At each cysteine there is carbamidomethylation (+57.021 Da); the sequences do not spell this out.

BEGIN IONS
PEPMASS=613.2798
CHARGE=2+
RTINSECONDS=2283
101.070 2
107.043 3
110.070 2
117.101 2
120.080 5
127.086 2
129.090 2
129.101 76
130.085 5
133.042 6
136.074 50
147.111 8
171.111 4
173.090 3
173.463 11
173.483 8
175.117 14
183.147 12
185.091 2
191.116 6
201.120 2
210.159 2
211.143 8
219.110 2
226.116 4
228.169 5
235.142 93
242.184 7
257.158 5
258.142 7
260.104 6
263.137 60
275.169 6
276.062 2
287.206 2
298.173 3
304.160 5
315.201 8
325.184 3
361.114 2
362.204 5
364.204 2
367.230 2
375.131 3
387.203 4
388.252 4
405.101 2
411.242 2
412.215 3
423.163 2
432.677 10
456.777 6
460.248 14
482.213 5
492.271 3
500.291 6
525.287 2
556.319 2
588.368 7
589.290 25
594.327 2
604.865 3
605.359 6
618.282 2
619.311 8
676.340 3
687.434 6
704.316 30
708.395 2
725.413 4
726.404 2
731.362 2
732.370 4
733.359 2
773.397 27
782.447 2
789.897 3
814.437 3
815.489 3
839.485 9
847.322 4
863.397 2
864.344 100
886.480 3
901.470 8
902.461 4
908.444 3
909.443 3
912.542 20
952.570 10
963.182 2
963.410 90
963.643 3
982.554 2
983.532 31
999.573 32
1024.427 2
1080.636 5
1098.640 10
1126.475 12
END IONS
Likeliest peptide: VYVCDEGVER
Certainty: 99%
Competing matches: nothing close
Mods: only the fixed ones
Calculated monoisotopic mass: 1224.5445 Da
Backbone bonds with an ion: 8 of 9
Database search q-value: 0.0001
Order taken from the database: G7-V8
Ions assigned: 133.042 -> Imm-C(cam), 136.074 -> Imm-Y, 175.117 -> y1+, 235.142 -> a2+, 260.104 -> int VC, 263.137 -> b2+, 276.062 -> int CD, 304.160 -> y2+, 362.204 -> b3+, 375.131 -> int VCD, 405.101 -> int CDE, 423.163 -> int YVC, 432.677 -> y7++, 460.248 -> y4+, 482.213 -> y8++, 589.290 -> y5+, 704.316 -> y6+, 847.322 -> y7-NH3+, 864.344 -> y7+, 963.410 -> y8+, 1126.475 -> y9+
Probable second peptide in the scan: KVSPQVSLLQK, 2+, precursor 613.88. Ions: 147.111 -> y1+, 228.169 -> b2+, 275.169 -> y2+, 315.201 -> b3+, 388.252 -> y3+, 588.368 -> y5+, 687.434 -> y6+, 726.404 -> b7+, 815.489 -> y7+, 912.542 -> y8+, 952.570 -> b9+, 999.573 -> y9+, 1080.636 -> b10+, 1098.640 -> y10+

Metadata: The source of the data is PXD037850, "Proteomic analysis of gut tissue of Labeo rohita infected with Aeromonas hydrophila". Source species: Labeo rohita. Recorded for this sample: material: intestine tissue; treatment: vehicle (PBS injection); time: 48 hours post infection. Proteins were proteolysed with trypsin. These are HCD spectra acquired on Orbitrap Fusion.